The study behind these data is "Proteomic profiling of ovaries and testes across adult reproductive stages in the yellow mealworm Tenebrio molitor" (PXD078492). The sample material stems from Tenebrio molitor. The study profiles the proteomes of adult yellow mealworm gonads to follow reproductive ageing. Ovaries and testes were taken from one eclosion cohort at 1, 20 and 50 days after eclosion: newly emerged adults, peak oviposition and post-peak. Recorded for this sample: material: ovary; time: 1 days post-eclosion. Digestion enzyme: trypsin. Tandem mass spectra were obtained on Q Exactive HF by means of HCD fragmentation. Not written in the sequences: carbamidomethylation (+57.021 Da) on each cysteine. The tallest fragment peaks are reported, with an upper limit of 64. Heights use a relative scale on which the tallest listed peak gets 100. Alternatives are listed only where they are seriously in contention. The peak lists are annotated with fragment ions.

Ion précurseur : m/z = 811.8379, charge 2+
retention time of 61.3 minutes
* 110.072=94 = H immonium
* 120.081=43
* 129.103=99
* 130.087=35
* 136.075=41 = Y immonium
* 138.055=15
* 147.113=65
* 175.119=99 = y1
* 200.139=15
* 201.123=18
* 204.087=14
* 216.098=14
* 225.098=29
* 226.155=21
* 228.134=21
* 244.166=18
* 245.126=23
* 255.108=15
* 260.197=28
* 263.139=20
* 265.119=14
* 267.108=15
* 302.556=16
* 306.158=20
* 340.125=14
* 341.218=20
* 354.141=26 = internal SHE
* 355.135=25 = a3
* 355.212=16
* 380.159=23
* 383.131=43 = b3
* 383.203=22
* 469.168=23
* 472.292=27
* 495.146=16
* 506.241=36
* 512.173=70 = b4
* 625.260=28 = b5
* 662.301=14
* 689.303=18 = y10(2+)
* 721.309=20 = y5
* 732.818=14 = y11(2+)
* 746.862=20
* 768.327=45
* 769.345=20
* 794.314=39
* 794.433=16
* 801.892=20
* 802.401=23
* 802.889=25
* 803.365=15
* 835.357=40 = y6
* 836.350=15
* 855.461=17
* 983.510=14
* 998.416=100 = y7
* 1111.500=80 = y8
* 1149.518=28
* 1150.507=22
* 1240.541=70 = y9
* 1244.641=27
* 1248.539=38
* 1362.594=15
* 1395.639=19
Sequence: [+43.0058]-DSHEIYNYMHDR
Confidence in the match: 85%
Chemical formula: C68H95N21O24S; Theoretical neutral mass: 1621.6580 Da; Matched intensity: 39%; Cleavages seen: 8 of 11; Order not shown by the fragments: Y8-D11